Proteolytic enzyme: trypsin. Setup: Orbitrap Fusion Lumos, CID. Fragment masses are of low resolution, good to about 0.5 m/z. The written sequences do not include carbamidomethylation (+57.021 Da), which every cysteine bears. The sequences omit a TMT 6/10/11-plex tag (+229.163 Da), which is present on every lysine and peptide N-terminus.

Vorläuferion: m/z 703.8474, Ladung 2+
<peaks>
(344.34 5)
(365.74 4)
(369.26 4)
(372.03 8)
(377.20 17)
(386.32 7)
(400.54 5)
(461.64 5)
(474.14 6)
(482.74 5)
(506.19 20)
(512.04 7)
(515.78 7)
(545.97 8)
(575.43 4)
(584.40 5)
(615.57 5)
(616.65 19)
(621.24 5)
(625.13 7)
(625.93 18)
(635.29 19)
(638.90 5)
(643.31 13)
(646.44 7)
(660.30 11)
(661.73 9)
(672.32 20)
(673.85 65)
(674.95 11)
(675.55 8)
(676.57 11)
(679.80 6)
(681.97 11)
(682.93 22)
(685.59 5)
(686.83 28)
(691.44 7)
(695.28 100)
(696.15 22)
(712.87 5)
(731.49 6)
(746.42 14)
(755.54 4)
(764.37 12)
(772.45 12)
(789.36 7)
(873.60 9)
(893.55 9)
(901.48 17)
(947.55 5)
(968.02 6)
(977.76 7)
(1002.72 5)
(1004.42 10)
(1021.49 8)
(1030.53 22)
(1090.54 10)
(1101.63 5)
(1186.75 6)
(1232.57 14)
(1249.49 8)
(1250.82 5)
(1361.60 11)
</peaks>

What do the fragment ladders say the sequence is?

The precursor sits at m/z 703.8474 with charge 2+, so the neutral mass is 1405.680 Da.

The y series goes from the C-terminus, and its starting value is water plus a proton (19.018):
y? 377.20: +358.18 = residues left unassigned
y? 506.19: +128.99 = E
y? 635.29: +129.10 = E
y? 764.37: +129.08 = E
y? 893.55: +129.18 = E
y? 1021.49: +127.94 = Q
Beyond the last y ion, up to the whole peptide (MH+): 385.20 = R with the terminal +229.16

The b ladder begins at 1.007 (a proton) and is read from the N-terminus:
b1 386.32: +385.31 = R with the terminal +229.16
b3 643.31: +256.99 = a gap that could be A + W, or C(+57.02) + P, or E + Q, or R + T
b4 772.45: +129.14 = E
b5 901.48: +129.03 = E
b6 1030.53: +129.05 = E
b7 1101.63: +71.10 = A
b8 1232.57: +130.94 = M
Remaining mass between the last b ion and MH+ - H2O: 156.11 = R

The peptide comes out as RQEEEEAMR, calculated mass 1405.682 Da.

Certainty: secure, 99%
Fragment annotation:
y3 377.20
y4 506.19
y5 635.29
y6 764.37
y7 893.55
y8 1021.49
b1 386.32
b3 643.31
b4 772.45
b5 901.48
b6 1030.53
b7 1101.63
b8 1232.57
y8-NH3 1004.42
b4-NH3 755.54
prec-H2O++ 695.28